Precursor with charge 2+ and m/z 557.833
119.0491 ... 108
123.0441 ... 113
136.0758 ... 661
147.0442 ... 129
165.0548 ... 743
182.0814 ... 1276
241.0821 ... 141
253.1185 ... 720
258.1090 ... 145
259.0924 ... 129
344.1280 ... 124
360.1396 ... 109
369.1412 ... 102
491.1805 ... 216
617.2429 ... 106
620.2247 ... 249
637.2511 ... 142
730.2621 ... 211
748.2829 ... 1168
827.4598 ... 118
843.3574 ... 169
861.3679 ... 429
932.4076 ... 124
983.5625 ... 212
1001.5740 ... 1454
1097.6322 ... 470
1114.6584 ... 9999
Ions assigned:
827.4598	b(7)
983.5625	b(8)
1114.6584	p
Assignment: REIVISERL, probability 90%
Modifications: none | Matched intensity: 53% | Cleavages seen: 2 of 8 | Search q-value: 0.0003 | Precursor neutral mass: 1113.651 Da
Further peaks fit a co-eluting peptide: MTEEEQIAY (2+, m/z 557.24): y(1) 182.0814, y(2) 253.1185, b(4) 491.1805, b(5) 620.2247, b(6) 748.2829, b(7) 861.3679, b(8) 932.4076

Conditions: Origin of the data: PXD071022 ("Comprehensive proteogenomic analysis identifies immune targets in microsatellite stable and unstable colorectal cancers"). Species: Homo sapiens. Recorded for this sample: material: primary tumor tissue (colon); clinical group: colorectal adenocarcinoma; extract: HLA class I peptides (W6/32 immunoprecipitation). These peptides were analyzed without prior protease digestion. Analysis was carried out on Orbitrap Ascend.